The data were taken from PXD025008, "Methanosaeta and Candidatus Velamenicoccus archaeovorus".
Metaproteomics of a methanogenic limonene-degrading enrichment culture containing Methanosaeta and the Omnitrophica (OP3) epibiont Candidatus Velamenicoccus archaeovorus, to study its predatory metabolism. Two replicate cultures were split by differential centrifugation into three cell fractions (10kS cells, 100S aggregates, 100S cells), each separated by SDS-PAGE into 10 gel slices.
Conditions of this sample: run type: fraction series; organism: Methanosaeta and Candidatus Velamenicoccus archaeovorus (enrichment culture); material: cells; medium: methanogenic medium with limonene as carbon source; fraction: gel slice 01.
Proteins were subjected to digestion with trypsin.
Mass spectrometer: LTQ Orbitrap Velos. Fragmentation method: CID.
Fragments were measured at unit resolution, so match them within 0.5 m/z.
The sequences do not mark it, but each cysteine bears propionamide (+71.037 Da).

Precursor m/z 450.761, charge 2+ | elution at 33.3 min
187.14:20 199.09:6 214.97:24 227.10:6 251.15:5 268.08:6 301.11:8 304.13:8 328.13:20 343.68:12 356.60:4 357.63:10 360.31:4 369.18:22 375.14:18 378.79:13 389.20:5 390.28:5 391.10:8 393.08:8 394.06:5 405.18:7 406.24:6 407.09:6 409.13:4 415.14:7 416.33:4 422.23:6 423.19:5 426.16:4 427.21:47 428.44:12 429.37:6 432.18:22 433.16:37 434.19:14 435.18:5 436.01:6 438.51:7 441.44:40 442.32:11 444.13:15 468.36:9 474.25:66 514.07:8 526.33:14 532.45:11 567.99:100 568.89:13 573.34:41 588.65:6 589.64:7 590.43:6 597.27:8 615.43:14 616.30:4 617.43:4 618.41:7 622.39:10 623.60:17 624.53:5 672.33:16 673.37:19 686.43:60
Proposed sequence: DVLVVAER
Assignment confidence: confident, 99%
Intensity explained: 41%; Bonds covered: 5 of 7; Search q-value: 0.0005; Residues the ladder does not order: D1-V2, E7-R8
Peak identities:
187.14 20 a2
199.09 6 unknown
214.97 24 b2
227.10 6 unknown
251.15 5 unknown
268.08 6 unknown
301.11 8 unknown
304.13 8 y2
328.13 20 b3
343.68 12 y6^2
356.60 4 unknown
357.63 10 unknown
360.31 4 unknown
369.18 22 unknown
375.14 18 y3
378.79 13 unknown
389.20 5 unknown
390.28 5 unknown
391.10 8 unknown
393.08 8 unknown
394.06 5 unknown
405.18 7 unknown
406.24 6 unknown
407.09 6 unknown
409.13 4 b4-18
415.14 7 unknown
416.33 4 unknown
422.23 6 unknown
423.19 5 unknown
426.16 4 unknown
427.21 47 b4
428.44 12 unknown
429.37 6 unknown
432.18 22 unknown
433.16 37 unknown
434.19 14 unknown
435.18 5 unknown
436.01 6 unknown
438.51 7 unknown
441.44 40 prec-18^2
442.32 11 unknown
444.13 15 unknown
468.36 9 unknown
474.25 66 y4
514.07 8 unknown
526.33 14 b5
532.45 11 unknown
567.99 100 unknown
568.89 13 unknown
573.34 41 y5
588.65 6 unknown
589.64 7 unknown
590.43 6 unknown
597.27 8 b6
615.43 14 unknown
616.30 4 unknown
617.43 4 unknown
618.41 7 unknown
622.39 10 unknown
623.60 17 unknown
624.53 5 unknown
672.33 16 unknown
673.37 19 unknown
686.43 60 y6